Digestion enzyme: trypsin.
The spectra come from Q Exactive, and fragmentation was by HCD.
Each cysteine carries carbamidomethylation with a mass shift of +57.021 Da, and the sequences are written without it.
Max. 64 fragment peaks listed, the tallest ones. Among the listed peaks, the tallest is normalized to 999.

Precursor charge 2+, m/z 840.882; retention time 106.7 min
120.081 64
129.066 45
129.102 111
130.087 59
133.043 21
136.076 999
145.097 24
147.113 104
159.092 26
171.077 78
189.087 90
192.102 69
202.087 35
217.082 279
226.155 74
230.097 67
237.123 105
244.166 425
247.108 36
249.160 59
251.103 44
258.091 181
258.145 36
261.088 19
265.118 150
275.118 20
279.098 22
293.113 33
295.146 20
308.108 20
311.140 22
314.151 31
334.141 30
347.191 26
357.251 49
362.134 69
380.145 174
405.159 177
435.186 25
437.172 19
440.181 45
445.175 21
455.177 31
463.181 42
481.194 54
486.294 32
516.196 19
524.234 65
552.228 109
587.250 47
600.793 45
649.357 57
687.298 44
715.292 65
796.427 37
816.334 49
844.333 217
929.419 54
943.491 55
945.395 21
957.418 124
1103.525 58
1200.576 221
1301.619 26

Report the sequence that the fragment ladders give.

The precursor appears at m/z 840.882 with charge 2+; its neutral mass is 1679.749 Da.

y ions read from the C-terminal end; the starting point is water plus a proton (19.018):
y1 147.113: +128.095 = K
y2 244.166: +97.053 = P
y3 357.251: +113.085 = L/I
y4 486.294: +129.043 = E
y5 649.357: +163.063 = Y
y6 796.427: +147.070 = F
y7 943.491: +147.064 = F
y8 1103.525: +160.034 = C(+57.02)
y9 1200.576: +97.051 = P
y10 1301.619: +101.043 = T
From the final y ion to the whole peptide (MH+): 379.14 = unidentified residues

b ladder, starting at 1.007 for a proton, read from the N-terminus:
b2 217.082: +216.075 = tentatively D + T, or E + S, order unknown
b3 380.145: +163.063 = Y
b4 481.194: +101.049 = T

Reading, N- to C-terminus: <216.075>YTPCFFYELPK (unresolved stretches are given as masses). Any L could be I.

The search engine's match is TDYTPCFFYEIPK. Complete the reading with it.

216.075 = TD (calculated 216.075)
Whole peptide: calculated 1679.754 Da, measured 1679.749.

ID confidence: confident
Fragment ions: y(1) (147.113); y(2) (244.166); y(3) (357.251); y(4) (486.294); y(5) (649.357); y(6) (796.427); y(7) (943.491); y(8) (1103.525); y(9) (1200.576); y(9)^2+ (600.793); y(10) (1301.619); b(2) (217.082); b(3) (380.145); b(4) (481.194); y(1)-H2O (129.102); y(1)-NH3 (130.087); y(2)-H2O (226.155); b(3)-H2O (362.134); b(4)-H2O (463.181); a(2) (189.087); internal PC-CO (230.097); internal YT-CO (237.123); internal YT-H2O (247.108); internal DY-CO (251.103); internal PC (258.091); internal YT (265.118); internal DY (279.098); internal YE (293.113); internal FF (295.146); internal CF (308.108); internal FY (311.140); internal PCF (405.159); internal FYE (440.181); internal CFF (455.177); internal PCFF (552.228); internal FFYE (587.250); internal PCFFY (715.292); internal PCFFYE (844.333); Imm-F (120.081); Imm-C(cam) (133.043); Imm-Y (136.076)